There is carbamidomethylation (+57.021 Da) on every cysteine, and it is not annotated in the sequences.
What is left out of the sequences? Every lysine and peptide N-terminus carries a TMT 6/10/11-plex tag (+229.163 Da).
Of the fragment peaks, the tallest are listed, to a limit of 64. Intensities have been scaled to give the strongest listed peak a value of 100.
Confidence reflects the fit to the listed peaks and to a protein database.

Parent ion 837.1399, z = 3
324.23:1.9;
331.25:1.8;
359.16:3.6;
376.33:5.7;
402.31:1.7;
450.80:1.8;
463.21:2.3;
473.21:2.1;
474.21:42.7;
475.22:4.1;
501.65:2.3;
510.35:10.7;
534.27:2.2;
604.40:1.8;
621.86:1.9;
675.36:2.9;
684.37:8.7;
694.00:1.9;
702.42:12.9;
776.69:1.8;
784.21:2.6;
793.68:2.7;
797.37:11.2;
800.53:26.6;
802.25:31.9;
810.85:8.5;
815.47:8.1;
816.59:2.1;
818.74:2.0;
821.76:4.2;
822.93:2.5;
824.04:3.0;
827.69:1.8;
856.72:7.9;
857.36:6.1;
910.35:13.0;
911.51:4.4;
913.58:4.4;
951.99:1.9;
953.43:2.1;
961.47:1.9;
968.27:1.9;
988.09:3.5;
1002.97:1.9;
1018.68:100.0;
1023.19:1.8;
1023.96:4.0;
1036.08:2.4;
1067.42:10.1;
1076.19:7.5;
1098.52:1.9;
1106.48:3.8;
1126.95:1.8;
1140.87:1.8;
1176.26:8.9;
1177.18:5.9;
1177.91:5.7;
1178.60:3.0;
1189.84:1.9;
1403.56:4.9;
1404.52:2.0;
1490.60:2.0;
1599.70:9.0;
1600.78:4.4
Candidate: EDPLIIPVPASENPFREK (very strong, 99%)
Molecular formula: C109[13C]8H187N25[15N]2O33 | Calculated mass: 2508.3994 Da | Precursor error: -0.6 ppm | Matched intensity: 61% | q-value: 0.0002 | Protein: Guanine nucleotide-binding protein G(I)/G(S)/G(O) subunit gamma-4 (Gng4, P50153) | Precursor neutral mass: 2508.398 Da | Order not shown by the fragments: P3-L4, P7-V8, P9-E12, N13-E17
Fragment ions:
ion	m/z
y1	376.33
y6 2+	510.35
y10	1403.56
y10 2+	702.42
y12	1599.70
y12 2+	800.53
y14 2+	913.58
y16 2+	1018.68
y17 2+	1076.19
b2	474.21
b4	684.37
b5	797.37
b6	910.35
b8	1106.48
b12	1490.60
b2 13C	475.22
b6 13C	911.51
y10 13C	1404.52
y12 13C	1600.78

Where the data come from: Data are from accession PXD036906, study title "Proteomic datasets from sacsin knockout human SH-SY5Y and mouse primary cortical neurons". The biological source of the sample is Mus musculus. Proteins were digested with trypsin. Fragmentation type: CID. Fragment m/z values are accurate only to about 0.5.